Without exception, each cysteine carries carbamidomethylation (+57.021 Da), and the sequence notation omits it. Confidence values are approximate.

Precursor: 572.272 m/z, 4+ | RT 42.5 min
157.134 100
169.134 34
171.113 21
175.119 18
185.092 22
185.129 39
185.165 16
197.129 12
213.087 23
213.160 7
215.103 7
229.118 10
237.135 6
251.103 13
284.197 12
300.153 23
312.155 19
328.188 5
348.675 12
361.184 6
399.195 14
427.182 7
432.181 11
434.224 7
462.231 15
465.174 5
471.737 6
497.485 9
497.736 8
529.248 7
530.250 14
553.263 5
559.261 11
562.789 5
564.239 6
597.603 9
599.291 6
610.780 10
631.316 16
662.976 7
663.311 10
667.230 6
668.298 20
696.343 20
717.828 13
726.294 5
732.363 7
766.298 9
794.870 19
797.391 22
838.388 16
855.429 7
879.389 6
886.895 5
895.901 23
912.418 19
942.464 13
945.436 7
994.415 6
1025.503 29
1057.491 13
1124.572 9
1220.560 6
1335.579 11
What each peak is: 157.134 [a(2)] | 169.134 [internal-PV-CO] | 175.119 [y(1)] | 185.092 [internal-SP] | 185.129 [b(2)] | 185.165 [internal-VI-CO] | 197.129 [internal-PV] | 213.087 [internal-DP] | 213.160 [internal-VI] | 215.103 [internal-VD] | 229.118 [internal-ID] | 237.135 [internal-HV] | 300.153 [b(3)] | 312.155 [internal-DPV] | 328.188 [internal-VID] | 348.675 [y(6)++] | 361.184 [y(3)] | 399.195 [y(7)++] | 427.182 [internal-DPVD] | 462.231 [y(4)] | 465.174 [internal-PDDH] | 497.485 [y(18)++++] | 497.736 [y(18)++++ M+1] | 530.250 [y(14)+++] | 559.261 [y(15)+++] | 562.789 [y(10)++] | 564.239 [internal-PDDHV] | 597.603 [y(16)+++] | 599.291 [y(5)] | 631.316 [y(11)++] | 662.976 [y(18)+++] | 663.311 [y(18)+++ M+1] | 696.343 [y(6)] | 794.870 [y(14)++] | 797.391 [y(7)] | 838.388 [y(15)++] | 886.895 [y(16)-H2O++] | 895.901 [y(16)++] | 912.418 [y(8)] | 945.436 [y(17)++] | 1025.503 [y(9)] | 1124.572 [y(10)]
Sequence: AIDPVDSPDDHVIDTPHTADR - near certain, 99%
Modified residues: none
Cleavages seen: 16 of 20
Taxon: Paracoccus denitrificans
Measured neutral mass: 2285.059 Da

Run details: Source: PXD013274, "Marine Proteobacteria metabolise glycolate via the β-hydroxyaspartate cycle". Sampled organism(s): Paracoccus denitrificans PD1222. Experimental condition: strain: PD1222; material: cells; time: mid-exponential phase; extract: SDS lysate, tryptic peptides (SP3). The digestion used trypsin. The instrument was Q Exactive.